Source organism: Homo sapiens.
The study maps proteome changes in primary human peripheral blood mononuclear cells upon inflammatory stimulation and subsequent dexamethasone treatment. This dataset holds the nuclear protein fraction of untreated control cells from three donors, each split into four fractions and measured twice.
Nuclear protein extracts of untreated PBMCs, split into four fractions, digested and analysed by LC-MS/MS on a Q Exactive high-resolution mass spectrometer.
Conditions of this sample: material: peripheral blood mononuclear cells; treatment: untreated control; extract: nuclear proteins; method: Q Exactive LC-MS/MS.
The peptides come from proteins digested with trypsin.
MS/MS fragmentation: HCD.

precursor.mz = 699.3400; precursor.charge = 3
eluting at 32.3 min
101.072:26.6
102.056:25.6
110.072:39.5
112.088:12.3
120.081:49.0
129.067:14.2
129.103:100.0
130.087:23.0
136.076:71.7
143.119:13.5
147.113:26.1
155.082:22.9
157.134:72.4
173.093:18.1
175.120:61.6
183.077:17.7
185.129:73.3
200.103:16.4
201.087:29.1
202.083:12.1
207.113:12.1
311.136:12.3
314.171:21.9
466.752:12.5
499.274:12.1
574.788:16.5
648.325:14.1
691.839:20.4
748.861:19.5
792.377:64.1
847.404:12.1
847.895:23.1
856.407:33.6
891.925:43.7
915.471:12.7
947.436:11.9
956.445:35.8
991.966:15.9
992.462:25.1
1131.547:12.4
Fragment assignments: y1 +R 175.120, y8^2 466.752, y10^2 +SE 574.788, y11^2 +F 648.325, y12^2 +S 691.839, y13^2 +N 748.861, y14^2 +S 792.377, y15^2 +Q 856.407, y16^2 +A 891.925, y17^2 +E 956.445, y18^2 +A 991.966, b2 +LA 185.129, b3 +E 314.171, y4-NH3 499.274, y8-NH3 915.471, y10-NH3 1131.547, y15-H2O^2 847.404, y15-NH3^2 847.895, y17-H2O^2 947.436, a2 157.134, AE-CO internal 173.093, AE-H2O internal 183.077, AQ internal 200.103, AE internal 201.087, SN internal 202.083, immonium Q 101.072, immonium E 102.056, immonium R-NH3 112.088, immonium F 120.081, y18^2 iso1 992.462
Rank 1: LAEAQSNSFSESSELGQRR, almost certain, 99%
Modifications: none
Molecular formula: C85H138N28O34
Mass error: +2.5 ppm
Matched intensity: 71%
Order not fixed by the main ion series: S10-E11, S12-R18